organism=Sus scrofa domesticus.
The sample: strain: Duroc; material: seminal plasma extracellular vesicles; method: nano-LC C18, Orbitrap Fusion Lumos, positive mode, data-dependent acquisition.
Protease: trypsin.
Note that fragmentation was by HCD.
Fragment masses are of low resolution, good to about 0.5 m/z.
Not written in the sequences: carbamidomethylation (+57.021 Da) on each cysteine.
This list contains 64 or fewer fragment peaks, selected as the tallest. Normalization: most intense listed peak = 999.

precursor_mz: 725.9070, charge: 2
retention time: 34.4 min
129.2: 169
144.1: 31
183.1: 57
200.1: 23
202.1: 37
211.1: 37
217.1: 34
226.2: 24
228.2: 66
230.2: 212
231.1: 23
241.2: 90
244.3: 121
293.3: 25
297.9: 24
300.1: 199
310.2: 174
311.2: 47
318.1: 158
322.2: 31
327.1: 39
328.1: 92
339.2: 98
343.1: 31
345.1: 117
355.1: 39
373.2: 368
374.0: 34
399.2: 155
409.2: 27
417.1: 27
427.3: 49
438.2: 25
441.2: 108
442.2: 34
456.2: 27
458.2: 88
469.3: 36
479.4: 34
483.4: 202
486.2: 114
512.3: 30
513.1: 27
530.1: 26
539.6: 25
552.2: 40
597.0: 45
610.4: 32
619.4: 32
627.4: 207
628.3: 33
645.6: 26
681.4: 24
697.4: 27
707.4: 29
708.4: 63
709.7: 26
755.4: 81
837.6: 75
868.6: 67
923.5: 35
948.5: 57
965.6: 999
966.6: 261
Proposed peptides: {"(+42.01)-TDNIPLQPVRQK": "99%"}
Formula: C63H107N19O20 | Calculated monoisotopic mass: 1449.7940 Da | Matched intensity: 55% | Bond coverage: 6 of 11 | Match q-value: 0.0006 | Measured neutral mass: 1449.799 Da | Order not fixed by the main ion series: D2-N3, P8-K12
Marked peaks:
* 627.4 = y5
* 755.4 = y6
* 868.6 = y7
* 965.6 = y8
* 483.4 = y8²⁺
* 144.1 = b1
* 373.2 = b3
* 486.2 = b4
* 129.2 = y1-H2O
* 512.3 = y4-H2O
* 610.4 = y5-NH3
* 948.5 = y8-NH3
* 241.2 = b2-H2O
* 355.1 = b3-H2O
* 469.3 = b4-NH3
* 345.1 = a3
* 458.2 = a4
* 374.0 = b3 iso1
* 628.3 = y5 iso1
* 966.6 = y8 iso1